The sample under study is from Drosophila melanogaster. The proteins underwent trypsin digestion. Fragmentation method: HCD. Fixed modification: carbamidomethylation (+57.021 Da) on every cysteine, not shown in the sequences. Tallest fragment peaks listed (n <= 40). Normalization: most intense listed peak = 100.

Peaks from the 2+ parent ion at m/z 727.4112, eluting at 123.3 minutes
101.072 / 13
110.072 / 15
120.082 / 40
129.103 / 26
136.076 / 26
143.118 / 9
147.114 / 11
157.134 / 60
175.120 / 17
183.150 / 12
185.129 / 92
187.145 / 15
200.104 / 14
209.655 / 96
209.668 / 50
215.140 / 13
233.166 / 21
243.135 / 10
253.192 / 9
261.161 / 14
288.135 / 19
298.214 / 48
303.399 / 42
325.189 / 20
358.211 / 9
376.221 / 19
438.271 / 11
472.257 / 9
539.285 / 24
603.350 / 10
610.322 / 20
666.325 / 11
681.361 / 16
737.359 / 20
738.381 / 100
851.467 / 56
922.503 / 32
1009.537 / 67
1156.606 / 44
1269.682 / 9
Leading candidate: AIIFSALGAAYGTAK
How sure: 0.99
Mods: none
Calculated mass: 1452.7977 Da
Mass error: +7.0 ppm
Explained intensity: 66%
Bond coverage: 11 of 14
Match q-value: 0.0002
Stretches of unproven order: A1-I2, G12-A14
Ion assignments: 738.38 y(8), 185.13 b(2), 1009.54 y(11), 157.13 a(2), 851.47 y(9), 298.21 b(3), 1156.61 y(12), 120.08 imm. F, 922.50 y(10), 136.08 imm. Y, 129.10 y(1)-H2O, 539.29 y(5), 233.17 int. IF-CO, 610.32 y(6), 376.22 y(4), 681.36 y(7), 200.10 int. GAA, 261.16 int. IF, 147.11 y(1), 603.35 b(6), 1269.68 y(13), 358.21 y(4)-H2O